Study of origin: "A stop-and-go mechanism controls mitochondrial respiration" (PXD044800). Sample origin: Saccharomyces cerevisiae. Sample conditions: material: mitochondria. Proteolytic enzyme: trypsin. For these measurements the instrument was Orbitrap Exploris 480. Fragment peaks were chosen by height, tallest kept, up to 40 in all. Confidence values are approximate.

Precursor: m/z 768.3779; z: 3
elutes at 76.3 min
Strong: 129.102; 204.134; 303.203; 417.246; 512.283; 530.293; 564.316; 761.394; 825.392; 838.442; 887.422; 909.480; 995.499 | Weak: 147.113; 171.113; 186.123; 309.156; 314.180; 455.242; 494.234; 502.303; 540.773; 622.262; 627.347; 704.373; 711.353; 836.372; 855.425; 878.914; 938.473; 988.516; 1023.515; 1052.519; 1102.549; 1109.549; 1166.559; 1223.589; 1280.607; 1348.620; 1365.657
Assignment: KINSSPPNANGGGGGGLGGM[+15.9949]FNVGK, near certain, 99%
Chemical formula: C96H155N31O33S | Error: -0.2 ppm | Matched intensity: 95% | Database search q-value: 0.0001 | Protein match: Mitochondrial inner membrane m-AAA protease component YTA10 (AFG3, P39925) | Protein positions: 247-271 | Protein's organism: Saccharomyces cerevisiae | Precursor neutral mass: 2302.112 Da | Order taken from the database: K1-S5, P7-N8
Annotation: 129.102 (y1-H2O) | 147.113 (y1) | 171.113 (int(GL)) | 186.123 (y2-H2O) | 204.134 (y2) | 303.203 (y3) | 309.156 (int(PPN)) | 314.180 (b6++) | 417.246 (y4) | 455.242 (b9++) | 494.234 (int(PPNAN)) | 512.283 (b5-H2O) | 530.293 (b5) | 540.773 (b11++) | 564.316 (y5) | 627.347 (b6) | 704.373 (y7-CH4SO) | 711.353 (y6) | 761.394 (y8-CH4SO) | 825.392 (y8) | 838.442 (b8) | 855.425 (y20-CH4SO++) | 878.914 (y20-NH3++) | 887.422 (y20++) | 909.480 (b9) | 938.473 (y9) | 988.516 (y11-CH4SO) | 995.499 (y10) | 1023.515 (b10) | 1052.519 (y11) | 1109.549 (y12) | 1166.559 (y13) | 1223.589 (y14) | 1280.607 (y15) | 1348.620 (b16-NH3) | 1365.657 (b16)